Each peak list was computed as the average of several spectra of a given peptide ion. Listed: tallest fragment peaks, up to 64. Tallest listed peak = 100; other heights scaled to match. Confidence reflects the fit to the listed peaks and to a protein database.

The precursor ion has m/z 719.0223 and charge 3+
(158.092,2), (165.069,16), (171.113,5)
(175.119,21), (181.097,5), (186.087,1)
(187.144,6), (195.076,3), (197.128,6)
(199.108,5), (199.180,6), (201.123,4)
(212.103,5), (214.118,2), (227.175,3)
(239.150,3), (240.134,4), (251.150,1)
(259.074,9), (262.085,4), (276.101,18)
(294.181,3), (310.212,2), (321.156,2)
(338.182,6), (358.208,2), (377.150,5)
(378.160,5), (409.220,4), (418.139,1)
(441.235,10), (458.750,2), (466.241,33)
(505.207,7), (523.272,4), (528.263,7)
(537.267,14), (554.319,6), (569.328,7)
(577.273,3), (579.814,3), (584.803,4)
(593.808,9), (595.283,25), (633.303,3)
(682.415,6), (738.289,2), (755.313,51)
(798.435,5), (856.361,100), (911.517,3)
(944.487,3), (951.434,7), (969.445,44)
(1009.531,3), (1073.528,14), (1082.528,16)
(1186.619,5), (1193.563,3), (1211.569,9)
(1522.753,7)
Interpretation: M[Oxidation]QTQKPTLELLTC[Carbamidomethyl]EGAYR, 0.99
Modifications: oxidation on M1 and carbamidomethylation on C13; Formula: C91H151N25O31S2; Cleavages seen: 14 of 17; Source protein: Anthranilate synthase component 1 (trpE, P00895); Organism: Escherichia coli; Order not fixed by the main ion series: M1-Q2, P6-L8
Annotated peaks:
| m/z | ion |
|---|---|
| 856.361 | y7 |
| 755.313 | y6 |
| 969.445 | y8 |
| 466.241 | y4 |
| 595.283 | y5 |
| 175.119 | y1 |
| 276.101 | b2 |
| 1082.528 | y9 |
| 1073.528 | b9 |
| 537.267 | b9++ |
| 441.235 | internal PTLE |
| 593.808 | b10++ |
| 259.074 | b2-NH3 |
| 1211.569 | y10 |
| 1522.753 | y13 |
| 951.434 | y8-H2O |
| 505.207 | b4 |
| 528.263 | b9-H2O++ |
| 199.180 | internal LL-CO |
| 338.182 | y2 |
| 554.319 | internal PTLEL |
| 377.150 | b3 |
| 1186.619 | b10 |
| 212.103 | b2-CH4SO |
| 378.160 | y6++ |
| 171.113 | internal PT-CO |
| 199.108 | internal PT |
| 181.097 | internal PT-H2O |
| 584.803 | b10-H2O++ |
| 262.085 | internal TC[Carbamidomethyl] |
| 409.220 | y3 |
| 633.303 | b5 |
| 944.487 | b8 |
| 1193.563 | y10-H2O |
| 227.175 | internal LL |
| 1009.531 | b9-CH4SO |
| 577.273 | y5-H2O |
| 321.156 | y2-NH3 |
| 358.208 | internal TQK |
| 738.289 | y6-NH3 |
| 158.092 | y1-NH3 |
| 418.139 | internal C[Carbamidomethyl]EGA |

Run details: The biological source of the sample is Escherichia coli. The method of fragmentation was HCD.